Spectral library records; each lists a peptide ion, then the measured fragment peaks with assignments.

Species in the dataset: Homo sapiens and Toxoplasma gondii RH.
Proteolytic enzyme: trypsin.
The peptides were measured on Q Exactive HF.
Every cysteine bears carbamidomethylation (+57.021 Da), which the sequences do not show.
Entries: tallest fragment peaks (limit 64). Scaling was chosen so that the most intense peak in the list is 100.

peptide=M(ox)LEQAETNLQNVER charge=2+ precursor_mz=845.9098
1173.589 <100.0> <y(10)>
1102.547 <83.9> <y(9)>
1301.647 <82.8> <y(11)>
1430.686 <57.6> <y(12)>
973.506 <57.0> <y(8)>
1284.620 <42.9> <y(11)-NH3>
875.420 <32.1>
872.465 <25.1> <y(7)>
1412.672 <20.9> <y(12)-H2O>
1091.501 <18.1>
976.463 <16.7>
758.417 <15.6> <y(6)>
828.389 <15.5>
1155.567 <15.3> <y(10)-H2O>
836.882 <15.3>
1074.520 <14.3>
1084.532 <11.9> <y(9)-H2O>
390.168 <10.7> <b(3)>
1072.505 <10.3>
1054.478 <10.2>
645.336 <9.7> <y(5)>
648.329 <9.5>
1304.585 <8.9>
781.375 <8.9>
517.277 <8.5> <y(4)>
233.133 <8.3> <a(2)>
1119.519 <7.7>
261.128 <7.4> <b(2)>
256.130 <7.2>
1217.580 <7.0>
857.408 <6.9>
1163.503 <6.9>
691.337 <6.3>
891.404 <6.1>
1190.580 <6.0>
778.341 <5.8>
907.404 <5.1>
449.237 <4.8>
589.264 <4.7> <b(5)>
811.394 <4.6>
326.173 <4.5> <b(3)-CH4SO>
905.428 <4.3>
175.119 <4.2> <y(1)>
1029.484 <4.1>
185.093 <3.9>
897.407 <3.8>
628.307 <3.6> <y(5)-NH3>
919.401 <3.5>
855.432 <3.4> <y(7)-NH3>
582.253 <3.3>
718.894 <3.3>
699.381 <3.3>
533.274 <3.1>
801.396 <3.1>
958.482 <3.1>
833.399 <3.1>
967.450 <3.1>
626.292 <3.0>
129.103 <3.0>
642.313 <2.8> <y(11)-H2O 2+>
304.162 <2.8> <y(2)>
637.255 <2.8>
939.430 <2.7>
924.432 <2.7>
Est. probability: 0.99

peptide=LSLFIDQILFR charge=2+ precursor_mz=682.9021
1051.593 <100.0> <y(8)>
904.526 <93.9> <y(7)>
943.379 <80.6>
1226.540 <76.1>
791.442 <58.7> <y(6)>
917.549 <51.2>
816.500 <30.1>
676.408 <27.8> <y(5)>
886.365 <24.6>
1056.470 <23.2>
1290.536 <22.4>
703.419 <22.4>
200.140 <21.3>
1009.494 <19.4>
634.285 <16.8>
749.308 <16.8>
603.347 <15.5>
228.135 <9.5>
504.319 <9.4>
375.238 <9.0>
827.420 <8.8>
314.208 <8.6> <b(3)>
390.209 <8.0>
296.196 <7.9> <b(3)-H2O>
724.757 <6.9>
737.042 <6.7>
638.328 <6.5>
548.362 <6.5> <y(4)>
201.124 <5.9> <b(2)>
175.120 <5.9> <y(1)>
173.129 <5.1> <a(2)>
282.182 <5.0>
505.234 <5.0>
120.081 <4.8> <F immonium>
322.188 <4.7> <y(2)>
490.261 <4.3>
327.204 <3.9>
183.113 <3.6> <b(2)-H2O>
435.270 <3.6> <y(3)>
233.166 <3.3>
427.295 <3.0>
217.137 <2.8>
300.192 <2.7>
294.182 <2.7>
215.140 <2.6>
211.145 <2.5>
199.182 <2.4>
245.132 <2.2>
136.076 <2.0>
129.103 <1.9>
278.184 <1.9>
261.159 <1.8>
240.137 <1.8>
155.118 <1.7>
157.134 <1.7>
203.107 <1.6>
244.095 <1.6>
147.113 <1.4>
110.072 <1.4>
161.097 <1.4>
227.177 <1.3>
197.129 <1.1>
Est. probability: 0.99

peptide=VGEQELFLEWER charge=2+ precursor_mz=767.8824
879.438 <100.0> <y(6)>
1121.561 <95.8> <y(8)>
992.529 <87.8> <y(7)>
539.333 <52.4>
926.547 <50.4>
732.371 <45.2> <y(5)>
702.402 <45.2>
819.386 <31.1>
897.483 <30.5>
759.388 <28.7>
1028.531 <27.1>
619.286 <26.0> <y(4)>
918.459 <25.6>
817.420 <22.1>
442.279 <21.3>
490.243 <19.4> <y(3)>
911.462 <18.9>
958.399 <17.5>
716.354 <17.4>
1051.505 <17.3>
942.448 <15.5>
977.491 <15.5>
750.410 <14.3>
633.301 <14.2>
616.308 <13.9> <y(9)-H2O 2+>
175.119 <13.0> <y(1)>
120.081 <12.9> <F immonium>
727.355 <12.5>
774.378 <11.8>
745.360 <11.3>
812.381 <11.2>
409.223 <11.0>
784.403 <11.0>
769.963 <10.6>
591.269 <10.0>
685.832 <9.9>
890.424 <9.2>
136.076 <9.1>
851.410 <8.9>
810.453 <8.8>
838.393 <8.6>
739.382 <8.6>
426.248 <8.5>
787.376 <8.5>
828.415 <8.3>
696.338 <8.3>
718.322 <8.2>
724.406 <8.1>
659.315 <8.0>
793.380 <7.9>
499.250 <7.4>
778.363 <7.2>
263.138 <6.9>
601.285 <6.9>
629.376 <6.5>
522.314 <6.3>
698.320 <6.2>
129.103 <6.2> <a(2)>
661.296 <5.9>
642.351 <5.9>
614.316 <5.8>
556.287 <5.7>
516.291 <5.6>
518.249 <5.6>
Est. probability: 0.99

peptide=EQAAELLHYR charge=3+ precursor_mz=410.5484
588.327 <100.0> <y(4)>
701.412 <93.4> <y(5)>
475.242 <83.1> <y(3)>
775.433 <72.3>
830.455 <65.6> <y(6)>
546.289 <35.5>
948.440 <33.5>
819.399 <31.2>
674.379 <29.4>
874.496 <29.4>
175.119 <28.3> <y(1)>
812.437 <27.6> <y(6)-H2O>
406.725 <24.2> <y(6)-H2O 2+>
455.274 <23.1>
338.183 <22.6> <y(2)>
672.337 <20.5>
643.323 <20.1>
427.280 <19.8>
613.369 <19.4>
451.252 <18.4> <y(7) 2+>
634.329 <17.4>
572.296 <17.2>
564.288 <16.5>
500.281 <16.5>
120.081 <15.1>
705.375 <14.8>
554.345 <14.2>
238.124 <13.8> <y(3) 2+>
801.401 <13.7>
632.347 <13.3>
494.265 <12.8>
136.076 <12.8> <Y immonium>
240.098 <12.5> <b(2)-H2O>
271.181 <12.5>
288.204 <12.3>
723.455 <12.1>
512.298 <11.7>
356.205 <11.5>
529.347 <11.4>
110.072 <11.2> <H immonium>
351.208 <11.1> <y(5) 2+>
677.369 <10.7>
780.385 <10.7>
639.357 <10.7>
201.124 <9.2>
617.329 <9.0>
626.402 <8.9>
385.257 <8.9>
542.281 <8.6> <y(9)-NH3 2+>
600.386 <8.3>
199.181 <8.2>
569.303 <8.1>
147.113 <8.1>
497.288 <7.8>
526.348 <7.7>
506.271 <7.6>
215.139 <7.5> <internal-EL-CO>
510.298 <7.3>
466.221 <7.1>
641.364 <6.8>
243.133 <6.8> <internal-EL>
458.214 <6.2> <y(3)-NH3>
197.129 <5.9>
502.273 <5.8>
Est. probability: 0.99